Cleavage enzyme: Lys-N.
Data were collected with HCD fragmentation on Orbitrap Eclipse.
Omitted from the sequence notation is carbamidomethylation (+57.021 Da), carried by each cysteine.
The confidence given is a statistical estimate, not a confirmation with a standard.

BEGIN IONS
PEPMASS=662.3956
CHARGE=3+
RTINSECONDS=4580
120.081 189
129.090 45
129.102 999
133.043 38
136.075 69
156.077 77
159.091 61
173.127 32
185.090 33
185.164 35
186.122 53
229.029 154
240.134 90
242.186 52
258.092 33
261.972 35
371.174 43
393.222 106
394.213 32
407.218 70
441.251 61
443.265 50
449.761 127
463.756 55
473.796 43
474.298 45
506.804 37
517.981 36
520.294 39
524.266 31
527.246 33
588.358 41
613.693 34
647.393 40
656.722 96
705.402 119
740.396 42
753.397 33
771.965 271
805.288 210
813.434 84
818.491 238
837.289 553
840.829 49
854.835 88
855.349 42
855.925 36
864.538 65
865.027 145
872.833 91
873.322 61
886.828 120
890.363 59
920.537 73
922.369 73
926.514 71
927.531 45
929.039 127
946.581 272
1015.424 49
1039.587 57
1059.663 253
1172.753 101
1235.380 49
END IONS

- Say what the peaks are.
  y6 705.402 | y7 818.491 | y8 946.581 | y8^2 473.796 | y9 1059.663 | y10 1172.753 | y13^2 771.965 | y15^2 864.538 | y16^2 929.039 | b4 443.265 | b7 813.434 | b7^2 407.218 | b8 926.514 | b8^2 463.756 | b9 1039.587 | b9^2 520.294 | y16-NH3^2 920.537 | b2-H2O 240.134 | parent-NH3^3 656.722 | int. PCI 371.174 | imm F 120.081 | imm C(cam) 133.043 | y8^2 isotope 474.298

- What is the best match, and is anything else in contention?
  1) KEGKPCIIIKLNRVLGF	confident

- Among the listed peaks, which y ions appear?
  y6, y7, y8, y9, y10, y13, y15 and y16.

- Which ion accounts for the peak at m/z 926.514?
  It is b8 at m/z 926.514: the first 8 residues (KEGKPCII), charge 1+.

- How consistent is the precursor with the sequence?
  Calculation gives m/z 662.3958, hence an error of -0.3 ppm.

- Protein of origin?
  Sodium/potassium-transporting ATPase subunit beta-1 (ATP1B1, P05026), residues 170 to 186.